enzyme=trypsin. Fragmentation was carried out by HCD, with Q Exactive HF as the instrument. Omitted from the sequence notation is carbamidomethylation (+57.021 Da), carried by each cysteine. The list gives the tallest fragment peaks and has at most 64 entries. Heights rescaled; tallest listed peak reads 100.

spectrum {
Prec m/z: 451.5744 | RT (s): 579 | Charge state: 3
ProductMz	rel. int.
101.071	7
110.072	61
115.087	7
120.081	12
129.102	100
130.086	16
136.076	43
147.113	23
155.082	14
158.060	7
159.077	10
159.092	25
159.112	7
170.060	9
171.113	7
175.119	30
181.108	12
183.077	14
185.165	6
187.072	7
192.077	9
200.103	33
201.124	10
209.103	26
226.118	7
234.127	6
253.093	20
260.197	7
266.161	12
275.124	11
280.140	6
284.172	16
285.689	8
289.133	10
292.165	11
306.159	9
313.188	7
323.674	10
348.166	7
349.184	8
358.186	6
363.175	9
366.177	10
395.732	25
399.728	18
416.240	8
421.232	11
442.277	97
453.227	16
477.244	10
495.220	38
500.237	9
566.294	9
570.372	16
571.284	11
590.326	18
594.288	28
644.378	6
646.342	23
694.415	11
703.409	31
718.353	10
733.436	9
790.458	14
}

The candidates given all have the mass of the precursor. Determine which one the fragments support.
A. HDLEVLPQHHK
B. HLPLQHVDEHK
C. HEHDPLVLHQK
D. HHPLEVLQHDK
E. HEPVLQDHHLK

Best fit: A

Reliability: 0.99
Fragment annotation:
imm(Q) 101.071
imm(H) 110.072
y1-H2O 129.102
y1-NH3 130.086
y1 147.113
b2 253.093
y2-H2O 266.161
y2 284.172
y5²⁺ 323.674
b3-H2O 348.166
internal-PQH 363.175
b3 366.177
y3 421.232
b4 495.220
internal-PQHH 500.237
a5 566.294
b5 594.288
y5 646.342